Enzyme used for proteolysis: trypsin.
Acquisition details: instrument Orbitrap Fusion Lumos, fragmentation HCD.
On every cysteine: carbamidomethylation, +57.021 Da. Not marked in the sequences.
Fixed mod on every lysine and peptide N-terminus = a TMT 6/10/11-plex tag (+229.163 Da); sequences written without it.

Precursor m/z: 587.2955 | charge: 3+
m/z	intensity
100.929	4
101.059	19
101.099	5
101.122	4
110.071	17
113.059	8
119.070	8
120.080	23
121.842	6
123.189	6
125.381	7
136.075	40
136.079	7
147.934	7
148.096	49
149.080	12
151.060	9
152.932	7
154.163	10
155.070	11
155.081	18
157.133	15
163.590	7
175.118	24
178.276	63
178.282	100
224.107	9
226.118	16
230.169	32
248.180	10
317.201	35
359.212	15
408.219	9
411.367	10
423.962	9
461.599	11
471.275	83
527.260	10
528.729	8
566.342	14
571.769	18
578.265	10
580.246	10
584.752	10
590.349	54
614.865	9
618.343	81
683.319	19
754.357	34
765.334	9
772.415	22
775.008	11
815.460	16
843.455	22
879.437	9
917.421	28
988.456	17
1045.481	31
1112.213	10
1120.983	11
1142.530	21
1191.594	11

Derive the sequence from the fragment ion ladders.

With m/z 587.2955 and charge 3+, the precursor has a neutral mass of 1758.865 Da.

y ions in order from the C-terminus, measured from water plus a proton (19.018):
y1 175.118: +156.100 = R
y? 683.319: +508.201 = a gap that this step does not resolve
y? 754.357: +71.038 = A
y? 917.421: +163.064 = Y
y? 988.456: +71.035 = A
y? 1045.481: +57.025 = G
y? 1142.530: +97.049 = P
What remains between the final y ion and the whole peptide (MH+)? 617.34 = a gap that this step does not resolve

We read the b series from the N-terminus, starting from a proton (1.007):
b1 317.201: +316.194 = S with the terminal +229.16
b3 471.275: +154.074 = tentatively G + P, order unknown
b4 618.343: +147.068 = F
b6 772.415: +154.072 = tentatively G + P, order unknown
b7 843.455: +71.040 = A
b? 1191.594: +348.139 = a gap that this step does not resolve

The complement of y 683.319 lies 114.03 from b 1191.594: N
The complement of y 175.118 lies 394.17 from b 1191.594: a gap that this step does not resolve

Partial sequence: S(154.074 Da)FPGAYAN(394.17 Da)R.

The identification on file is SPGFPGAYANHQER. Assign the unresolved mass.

154.074 = PG (calculated 154.074)
394.17 = HQE (calculated 394.160)
Total: 1758.864 Da calculated, 1758.865 Da from the precursor.

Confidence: 99%
Identified fragments:
471.275	b3
618.343	b4
590.349	a4
136.075	Y immonium
317.201	b1
754.357	y6
230.169	cleaved tag
1045.481	y9
917.421	y7
175.118	y1
120.080	F immonium
843.455	b7
772.415	b6
1142.530	y10
683.319	y5
571.769	y10^2
155.081	int(PG)
988.456	y8
110.071	H immonium
226.118	int(PGA)
815.460	a7
1191.594	b10
527.260	int(PGFPGA)